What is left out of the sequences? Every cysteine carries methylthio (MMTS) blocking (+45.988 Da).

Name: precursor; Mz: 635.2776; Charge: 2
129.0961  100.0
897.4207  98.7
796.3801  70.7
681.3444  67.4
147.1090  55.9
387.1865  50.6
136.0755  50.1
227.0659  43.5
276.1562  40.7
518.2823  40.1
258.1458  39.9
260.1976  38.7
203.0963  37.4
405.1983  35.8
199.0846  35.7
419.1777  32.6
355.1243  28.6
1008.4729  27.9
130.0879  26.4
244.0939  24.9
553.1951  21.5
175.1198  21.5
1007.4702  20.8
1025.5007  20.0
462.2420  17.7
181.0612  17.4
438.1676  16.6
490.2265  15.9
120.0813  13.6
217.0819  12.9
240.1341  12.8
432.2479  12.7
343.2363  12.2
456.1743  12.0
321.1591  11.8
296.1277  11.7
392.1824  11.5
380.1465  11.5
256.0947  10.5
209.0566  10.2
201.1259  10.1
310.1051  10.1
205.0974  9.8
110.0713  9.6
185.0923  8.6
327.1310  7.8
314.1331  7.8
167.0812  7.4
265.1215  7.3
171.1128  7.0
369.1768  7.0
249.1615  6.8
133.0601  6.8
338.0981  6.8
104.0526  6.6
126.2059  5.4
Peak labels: 276.16 y2 | 405.20 y3 | 518.28 y4 | 681.34 y5 | 796.38 y6 | 897.42 y7 | 130.09 y1-NH3 | 258.15 y2-H2O | 387.19 y3-H2O | 1007.47 y8-H2O | 227.07 b2-H2O | 355.12 b3-H2O | 456.17 b4-H2O | 217.08 a2 | 244.09 internal DQ | 380.15 internal TDY | 392.18 internal DYL | 136.08 imm Y
Putative peptide: EDQTDYLEEK - 0.99
Mods: none; Chemical formula: C53H80N12O24; Monoisotopic mass: 1268.5408 Da; Intensity explained: 50%; Bonds covered: 6 of 9; Source protein: Heat shock protein HSP 90-alpha (HSP90AA1, A0AAD8CW29); Location: 194-203; Precursor neutral mass: 1268.541 Da; Residues the ladder does not order: E1-Q3, E9-K10

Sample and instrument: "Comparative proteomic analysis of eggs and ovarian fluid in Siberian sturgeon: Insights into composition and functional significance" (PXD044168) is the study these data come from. Taxonomy: Acipenser baerii. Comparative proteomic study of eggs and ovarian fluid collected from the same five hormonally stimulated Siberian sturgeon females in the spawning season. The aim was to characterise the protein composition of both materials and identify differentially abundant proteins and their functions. Enzymatic digestion was performed using trypsin. Acquisition was done on Orbitrap Exploris 480.